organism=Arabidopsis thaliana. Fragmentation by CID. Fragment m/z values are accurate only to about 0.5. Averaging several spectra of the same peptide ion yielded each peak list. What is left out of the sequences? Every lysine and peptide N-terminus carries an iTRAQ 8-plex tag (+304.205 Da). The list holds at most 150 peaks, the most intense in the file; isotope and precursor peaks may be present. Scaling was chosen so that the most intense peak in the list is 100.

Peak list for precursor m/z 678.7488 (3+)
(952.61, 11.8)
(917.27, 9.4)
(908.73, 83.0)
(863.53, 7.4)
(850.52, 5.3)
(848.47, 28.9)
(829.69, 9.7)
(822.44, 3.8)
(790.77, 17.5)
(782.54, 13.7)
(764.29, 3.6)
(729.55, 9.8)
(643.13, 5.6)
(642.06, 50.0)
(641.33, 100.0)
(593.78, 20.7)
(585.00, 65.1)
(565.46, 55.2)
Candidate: VHGLAGIFSLGLNK 90%
Elemental formula: C80[13C]14H156N24[15N]2O23
Theoretical neutral mass: 2033.2247 Da
Protein match: Glycine dehydrogenase (decarboxylating) 1, mitochondrial (GLDP1, Q94B78)
Location: 431-444
Peak identities: 565.46 = y2, 848.47 = y5, 782.54 = b5, 952.61 = b7, 593.78 = b9++, 585.00 = b9-H2O++, 641.33 = b10-H2O++